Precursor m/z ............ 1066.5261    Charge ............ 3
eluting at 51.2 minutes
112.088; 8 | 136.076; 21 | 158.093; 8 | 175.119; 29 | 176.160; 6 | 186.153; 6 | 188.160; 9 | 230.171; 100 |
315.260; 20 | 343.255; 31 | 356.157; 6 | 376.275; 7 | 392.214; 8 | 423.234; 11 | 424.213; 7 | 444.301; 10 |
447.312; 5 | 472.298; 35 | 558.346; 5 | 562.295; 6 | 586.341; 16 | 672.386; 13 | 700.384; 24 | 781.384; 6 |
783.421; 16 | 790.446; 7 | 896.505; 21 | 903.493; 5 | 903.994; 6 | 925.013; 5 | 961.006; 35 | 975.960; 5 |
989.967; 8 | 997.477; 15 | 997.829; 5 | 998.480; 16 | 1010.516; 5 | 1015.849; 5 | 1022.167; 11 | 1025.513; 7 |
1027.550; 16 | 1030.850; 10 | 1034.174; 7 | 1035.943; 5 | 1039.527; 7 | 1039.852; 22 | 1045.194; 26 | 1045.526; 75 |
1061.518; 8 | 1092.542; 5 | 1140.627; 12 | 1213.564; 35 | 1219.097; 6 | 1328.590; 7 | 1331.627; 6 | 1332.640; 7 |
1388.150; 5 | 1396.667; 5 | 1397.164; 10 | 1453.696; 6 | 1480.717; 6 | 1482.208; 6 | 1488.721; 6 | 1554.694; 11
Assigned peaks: y1 175.12 | y5 562.30 | y11 1213.56 | y12 1328.59 | y14 1554.69 | y18²⁺ 997.48 | b1 343.26 | b2 472.30 | b3 586.34 | b4 700.38 | y1-NH3 158.09 | b5-CH4SO 783.42 | b6-CH4SO 896.51 | b7-CH4SO 1027.55 | b8-CH4SO 1140.63 | a1 315.26 | a2 444.30 | a3 558.35 | a4 672.39 | p-CH4SO³⁺ 1045.19 | Imm-R-NH3 112.09 | Imm-Y 136.08 | tag ion 230.17 | p-CH4SO³⁺+i 1045.53
Proposed sequence: [TMT6plex]-LENNM[Oxidation]LMLPSVRPEDAGTYVC[Carbamidomethyl]TATNR
Conf.: favoured
Other candidates: [TMT6plex]-LENNMLM[Oxidation]LPSVRPEDAGTYVC[Carbamidomethyl]TATNR (outside chance)
Source protein: Basement membrane-specific heparan sulfate proteoglycan core protein (Hspg2, Q05793)
Observed mass: 3196.556 Da

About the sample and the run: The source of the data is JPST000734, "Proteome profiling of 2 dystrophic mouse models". Organism of origin: Mus musculus. Conditions of this sample: strain: C57BL/6 background; material: tibialis anterior muscle; health: mixed: healthy and Duchenne muscular dystrophy models; time: 16 weeks of age; multiplexed genotypes: wild type, mdx, mdx52 (3 mice each); fraction: IEF fraction 49. Proteolytic enzyme: trypsin. Spectra from Q Exactive, fragmentation method HCD.